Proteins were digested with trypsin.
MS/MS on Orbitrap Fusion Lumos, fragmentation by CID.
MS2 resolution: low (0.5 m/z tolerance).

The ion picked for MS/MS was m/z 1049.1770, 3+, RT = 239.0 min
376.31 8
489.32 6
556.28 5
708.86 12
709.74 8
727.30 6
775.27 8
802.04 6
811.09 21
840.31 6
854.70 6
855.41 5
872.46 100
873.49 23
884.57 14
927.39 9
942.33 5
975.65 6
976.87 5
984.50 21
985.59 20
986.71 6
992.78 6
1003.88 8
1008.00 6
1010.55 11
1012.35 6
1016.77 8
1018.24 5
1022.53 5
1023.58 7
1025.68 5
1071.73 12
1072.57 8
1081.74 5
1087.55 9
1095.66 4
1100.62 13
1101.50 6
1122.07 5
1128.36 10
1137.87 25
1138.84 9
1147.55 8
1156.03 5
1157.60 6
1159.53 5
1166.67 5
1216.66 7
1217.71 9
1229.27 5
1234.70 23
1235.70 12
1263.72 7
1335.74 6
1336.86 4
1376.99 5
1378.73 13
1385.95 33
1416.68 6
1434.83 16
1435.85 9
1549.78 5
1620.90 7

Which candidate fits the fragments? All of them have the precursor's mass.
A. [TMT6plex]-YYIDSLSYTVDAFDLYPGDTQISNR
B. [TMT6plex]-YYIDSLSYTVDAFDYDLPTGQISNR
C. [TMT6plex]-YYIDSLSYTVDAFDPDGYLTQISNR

B fits best. Series b and y, matched ions: 15 for A, 19 for B and 16 for C.

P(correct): 99%
Peaks accounted for:
| m/z | ion |
|---|---|
| 376.31 | y3 |
| 489.32 | y4 |
| 556.28 | b2 |
| 802.04 | b12-H2O²⁺ |
| 811.09 | b12²⁺ |
| 855.41 | y8-NH3 |
| 872.46 | y8 |
| 873.49 | y8+i |
| 884.57 | b13²⁺ |
| 984.50 | b6 |
| 985.59 | y9 |
| 986.71 | y9+i |
| 1023.58 | b15²⁺ |
| 1071.73 | b7 |
| 1072.57 | b7+i |
| 1081.74 | y19²⁺ |
| 1100.62 | y10 |
| 1101.50 | y10+i |
| 1137.87 | b17²⁺ or y20²⁺ |
| 1216.66 | b8-H2O |
| 1217.71 | b8-NH3 |
| 1234.70 | b8 |
| 1235.70 | b8+i |
| 1263.72 | y11 |
| 1335.74 | b9 |
| 1336.86 | b9+i |
| 1378.73 | y12 |
| 1385.95 | b22²⁺ |
| 1434.83 | b10 |
| 1435.85 | b10+i |
| 1549.78 | b11 |
| 1620.90 | b12 |